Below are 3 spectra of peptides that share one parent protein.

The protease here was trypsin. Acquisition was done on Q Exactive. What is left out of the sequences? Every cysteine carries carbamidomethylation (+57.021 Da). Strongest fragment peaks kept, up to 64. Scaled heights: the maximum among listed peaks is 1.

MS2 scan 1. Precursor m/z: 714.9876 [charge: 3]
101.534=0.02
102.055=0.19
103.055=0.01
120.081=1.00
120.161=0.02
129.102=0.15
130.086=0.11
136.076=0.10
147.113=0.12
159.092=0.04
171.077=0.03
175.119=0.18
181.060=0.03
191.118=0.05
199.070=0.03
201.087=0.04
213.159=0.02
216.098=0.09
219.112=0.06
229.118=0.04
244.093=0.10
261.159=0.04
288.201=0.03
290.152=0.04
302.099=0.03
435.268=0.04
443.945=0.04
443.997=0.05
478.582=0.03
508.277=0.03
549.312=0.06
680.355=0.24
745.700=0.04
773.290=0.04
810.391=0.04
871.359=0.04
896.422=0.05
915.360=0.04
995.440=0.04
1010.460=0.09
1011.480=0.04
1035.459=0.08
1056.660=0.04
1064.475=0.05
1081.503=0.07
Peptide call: NEGDEVEAAFANSEMNFIR
Confidence in the match: very strong, 99%
Also possible: n/a
Ions assigned: immonium E at 102.055 | immonium F at 120.081 | y1 at 175.119 | internal AF-CO at 191.118 | internal EA at 201.087 | a2 at 216.098 | internal AF at 219.112 | internal EV at 229.118 | b2 at 244.093 | internal FI at 261.159 | y2 at 288.201 | y3 at 435.268 | y4 at 549.312 | y5 at 680.355 | b7 at 773.290 | y7 at 896.422 | b9 at 915.360 | y8 at 1010.460 | y9-NH3 at 1064.475 | y9 at 1081.503

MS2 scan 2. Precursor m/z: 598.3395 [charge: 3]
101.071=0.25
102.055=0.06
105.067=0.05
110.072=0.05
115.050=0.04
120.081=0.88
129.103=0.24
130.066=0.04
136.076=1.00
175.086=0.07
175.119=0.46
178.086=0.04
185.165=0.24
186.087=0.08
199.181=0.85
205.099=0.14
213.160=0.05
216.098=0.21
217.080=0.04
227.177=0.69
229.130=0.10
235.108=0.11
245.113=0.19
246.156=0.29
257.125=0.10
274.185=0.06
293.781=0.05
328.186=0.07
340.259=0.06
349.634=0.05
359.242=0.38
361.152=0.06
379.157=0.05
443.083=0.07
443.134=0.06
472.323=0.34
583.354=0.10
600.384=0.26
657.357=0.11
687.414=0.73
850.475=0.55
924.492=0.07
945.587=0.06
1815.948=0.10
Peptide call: ILIVDFGGQYSQLIAR
Confidence in the match: very strong, 99%
Also possible: n/a
Ions assigned: immonium Q at 101.071 | internal GG at 115.050 | immonium F at 120.081 | immonium Y at 136.076 | y1 at 175.119 | internal IV-CO at 185.165 | internal GQ at 186.087 | a2 at 199.181 | internal FG at 205.099 | internal IV at 213.160 | internal SQ at 216.098 | b2 at 227.177 | y2-NH3 at 229.130 | y2 at 246.156 | internal IVD at 328.186 | b3 at 340.259 | y3 at 359.242 | y4 at 472.323 | y5-NH3 at 583.354 | y5 at 600.384 | y6 at 687.414 | y7 at 850.475

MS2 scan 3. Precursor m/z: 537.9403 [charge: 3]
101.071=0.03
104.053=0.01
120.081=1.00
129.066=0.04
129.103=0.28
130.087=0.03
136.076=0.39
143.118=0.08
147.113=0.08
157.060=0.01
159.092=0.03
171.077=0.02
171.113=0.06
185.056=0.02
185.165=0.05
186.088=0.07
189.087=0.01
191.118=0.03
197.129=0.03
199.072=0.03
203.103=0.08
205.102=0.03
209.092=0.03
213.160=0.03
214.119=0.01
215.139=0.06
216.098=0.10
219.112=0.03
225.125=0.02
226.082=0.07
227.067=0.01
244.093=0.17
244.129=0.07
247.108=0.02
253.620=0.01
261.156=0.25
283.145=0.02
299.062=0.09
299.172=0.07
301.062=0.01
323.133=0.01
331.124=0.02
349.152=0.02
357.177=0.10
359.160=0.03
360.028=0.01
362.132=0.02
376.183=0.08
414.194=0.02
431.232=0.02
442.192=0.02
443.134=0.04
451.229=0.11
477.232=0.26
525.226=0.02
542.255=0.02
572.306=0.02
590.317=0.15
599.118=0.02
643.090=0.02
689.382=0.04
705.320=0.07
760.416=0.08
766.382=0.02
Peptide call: NELGQYFAVLTDNK
Confidence in the match: very strong, 99%
Also possible: n/a
Ions assigned: immonium Q at 101.071 | immonium F at 120.081 | y1-H2O at 129.103 | y1-NH3 at 130.087 | immonium Y at 136.076 | internal LG-CO at 143.118 | y1 at 147.113 | internal LG at 171.113 | internal VL-CO at 185.165 | internal GQ at 186.088 | internal FA-CO at 191.118 | internal LT-H2O at 197.129 | internal VL at 213.160 | internal LT at 215.139 | a2 at 216.098 | internal FA at 219.112 | b2-H2O at 226.082 | b2-NH3 at 227.067 | b2 at 244.093 | y2-NH3 at 244.129 | y2 at 261.156 | internal LGQ at 299.172 | internal TDN at 331.124 | internal GQY at 349.152 | b3 at 357.177 | y3-NH3 at 359.160 | y3 at 376.183 | b4 at 414.194 | y4 at 477.232 | b5-NH3 at 525.226 | b5 at 542.255 | y5-H2O at 572.306 | y5 at 590.317 | y6 at 689.382 | b6 at 705.320 | y7 at 760.416

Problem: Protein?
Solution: GMP synthase [glutamine-hydrolyzing] (guaA, A0AAE6M8Q4, Treponema phagedenis).

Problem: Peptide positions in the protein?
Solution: ILIVDFGGQYSQLIAR (7-22), NEGDEVEAAFANSEMNFIR (257-275), NELGQYFAVLTDNK (428-441).

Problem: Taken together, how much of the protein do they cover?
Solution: 10%, that is 49 of 511 residues.